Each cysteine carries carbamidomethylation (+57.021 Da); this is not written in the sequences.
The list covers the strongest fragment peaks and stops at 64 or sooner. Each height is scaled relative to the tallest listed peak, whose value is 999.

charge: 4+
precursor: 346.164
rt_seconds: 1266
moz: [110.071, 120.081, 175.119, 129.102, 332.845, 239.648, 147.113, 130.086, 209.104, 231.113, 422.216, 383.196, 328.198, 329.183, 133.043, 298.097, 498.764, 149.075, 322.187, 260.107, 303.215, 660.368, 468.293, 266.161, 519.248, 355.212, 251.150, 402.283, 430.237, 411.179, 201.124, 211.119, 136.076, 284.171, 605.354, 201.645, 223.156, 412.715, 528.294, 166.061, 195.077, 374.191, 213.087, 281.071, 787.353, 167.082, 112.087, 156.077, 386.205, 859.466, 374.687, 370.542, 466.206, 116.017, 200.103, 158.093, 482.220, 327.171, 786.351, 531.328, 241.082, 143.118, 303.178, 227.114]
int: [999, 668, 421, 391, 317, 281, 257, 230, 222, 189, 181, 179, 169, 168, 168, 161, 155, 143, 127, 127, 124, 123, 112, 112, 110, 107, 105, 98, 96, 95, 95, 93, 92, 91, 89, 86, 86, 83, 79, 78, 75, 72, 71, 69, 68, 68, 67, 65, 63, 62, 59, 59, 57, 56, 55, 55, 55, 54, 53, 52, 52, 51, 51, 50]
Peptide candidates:
#1 MQEDLCHIAHK: firm
Chemical formula: C57H92N18O18S2
Share of listed intensity explained: 36%
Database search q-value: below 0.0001
Source protein: Oxysterol-binding protein-related protein 3 (OSBPL3, Q9H4L5)
Position in protein: 332-342
Precursor neutral mass: 1380.627 Da
Residues the ladder does not order: M1-Q2, E3-L5
Fragment matches: 147.113 y1; 284.171 y2; 355.212 y3; 468.293 y4; 605.354 y5; 303.178 y5^2+; 383.196 y6^2+; 260.107 b2; 129.102 y1-H2O; 130.086 y1-NH3; 266.161 y2-H2O; 374.687 y6-NH3^2+; 322.187 int(HIA); 411.179 int(LCH); 482.220 int(CHIA); 110.071 immonium H; 133.043 immonium C(cam)

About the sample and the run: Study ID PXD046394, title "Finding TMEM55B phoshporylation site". Sample: Homo sapiens. Recorded for this sample: strain: U2OS; material: cells; genotype: TMEM55B wild type-GFP expression (adenovirus); treatment: sodium arsenite; dose: 300 µM; time: 2 h; extract: GFP pull-down, gel band, chymotrypsin digest. The spectra come from Orbitrap Fusion Lumos, and fragmentation was by HCD.